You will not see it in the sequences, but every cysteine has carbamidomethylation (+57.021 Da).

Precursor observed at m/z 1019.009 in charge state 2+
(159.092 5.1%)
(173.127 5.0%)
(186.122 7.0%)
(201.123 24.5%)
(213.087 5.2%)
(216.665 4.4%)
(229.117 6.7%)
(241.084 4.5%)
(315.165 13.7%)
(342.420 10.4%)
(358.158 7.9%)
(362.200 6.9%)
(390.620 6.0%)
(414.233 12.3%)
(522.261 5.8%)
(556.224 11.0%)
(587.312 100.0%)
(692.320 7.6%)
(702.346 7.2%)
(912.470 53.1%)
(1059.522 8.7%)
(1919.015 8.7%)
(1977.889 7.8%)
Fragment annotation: 362.200 y3 | 587.312 y5 | 702.346 y6 | 912.470 y8 | 201.123 b2 | 315.165 b3 | 414.233 b4 | 173.127 a2 | 213.087 DP internal | 229.117 ID internal | 159.092 imm. W
Candidate peptides:
  SLNVFGSSWFPIDPQTNK	90%
Formula: C94H137N23O28; Calculated mass: 2036.0003 Da; Intensity explained: 73%; Backbone bonds with an ion: 7 of 17; From protein: V-type proton ATPase subunit a (MEDL_23326, A0A8S3RQW7); Residues: 479-496; Organism: Mytilus edulis; Order not shown by the fragments: S1-L2, F5-F10, P11-I12, P14-Q15, T16-K18

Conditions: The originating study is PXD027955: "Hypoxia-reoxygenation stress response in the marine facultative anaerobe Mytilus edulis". Biological source: Mytilus edulis. Sample conditions: material: digestive gland mitochondria; extract: phosphoprotein enrichment; treatment: normoxic control. The sample was digested using trypsin. Mass spectrometer: Q Exactive.